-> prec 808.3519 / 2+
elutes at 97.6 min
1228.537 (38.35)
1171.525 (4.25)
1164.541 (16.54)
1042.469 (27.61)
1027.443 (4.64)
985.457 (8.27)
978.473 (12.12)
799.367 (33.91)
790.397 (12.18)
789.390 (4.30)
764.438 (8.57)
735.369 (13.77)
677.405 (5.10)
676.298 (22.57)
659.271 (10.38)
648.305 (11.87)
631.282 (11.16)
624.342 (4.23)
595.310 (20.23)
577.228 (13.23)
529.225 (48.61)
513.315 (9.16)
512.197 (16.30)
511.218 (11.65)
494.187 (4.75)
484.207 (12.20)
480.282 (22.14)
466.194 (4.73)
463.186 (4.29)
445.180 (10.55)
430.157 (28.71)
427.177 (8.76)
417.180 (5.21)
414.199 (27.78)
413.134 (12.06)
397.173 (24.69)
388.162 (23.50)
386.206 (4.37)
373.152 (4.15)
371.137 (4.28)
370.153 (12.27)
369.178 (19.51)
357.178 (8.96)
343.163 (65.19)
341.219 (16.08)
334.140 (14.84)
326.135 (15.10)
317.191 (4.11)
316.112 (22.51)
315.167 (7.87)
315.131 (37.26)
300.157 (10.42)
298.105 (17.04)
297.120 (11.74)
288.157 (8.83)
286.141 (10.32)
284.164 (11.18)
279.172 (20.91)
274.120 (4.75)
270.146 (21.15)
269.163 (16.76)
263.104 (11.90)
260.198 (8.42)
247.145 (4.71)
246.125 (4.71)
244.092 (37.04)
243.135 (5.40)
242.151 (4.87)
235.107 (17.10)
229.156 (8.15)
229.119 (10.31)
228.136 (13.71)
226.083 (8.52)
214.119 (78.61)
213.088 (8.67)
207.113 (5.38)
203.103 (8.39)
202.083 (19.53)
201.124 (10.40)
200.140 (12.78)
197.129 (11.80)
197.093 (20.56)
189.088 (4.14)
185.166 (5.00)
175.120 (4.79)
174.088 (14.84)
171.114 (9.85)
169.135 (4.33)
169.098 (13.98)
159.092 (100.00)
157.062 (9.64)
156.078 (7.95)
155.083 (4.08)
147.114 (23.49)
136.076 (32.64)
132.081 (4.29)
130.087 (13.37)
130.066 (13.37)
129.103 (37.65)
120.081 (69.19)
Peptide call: NSWGEGWGM[Oxidation]N[Deamidated]GYIK
ID confidence: almost certain, 99%
Mods: oxidation on M9 and deamidation on N10 | Chemical formula: C72H98N18O23S | Theoretical neutral mass: 1614.6773 Da | Precursor mass error: +7.4 ppm | Intensity explained: 35% | Bonds covered: 10 of 13 | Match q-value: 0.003 | Protein: Cathepsin L (NEMVEDRAFT_v1g180651, A7RPY5) | Position in protein: 292-305 | Measured neutral mass: 1614.689 Da | Residues the ladder does not order: N1-S2, G8-M9, G11-Y12
Annotated peaks: y1 147.114; y2 260.198; y4 480.282; y5 595.310; y7 799.367; y8 985.457; y9 1042.469; y10 1171.525; y11 1228.537; b2 202.083; b3 388.162; b4 445.180; y1-H2O 129.103; y1-NH3 130.087; y7-CH4SO 735.369; y9-CH4SO 978.473; y11-CH4SO 1164.541; b3-H2O 370.153; b3-NH3 371.137; b4-H2O 427.177; a2 174.088; GEG-H2O internal 226.083; GEG internal 244.092; WGE internal 373.152; Imm-Y 136.076; Imm-W 159.092

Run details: Biological source: Nematostella vectensis. The sample: material: whole polyps (3 females pooled); strain: North Carolina population; treatment: control (20 °C, normal conditions). Proteins were subjected to digestion with trypsin. How were the spectra acquired? On Q Exactive, using HCD.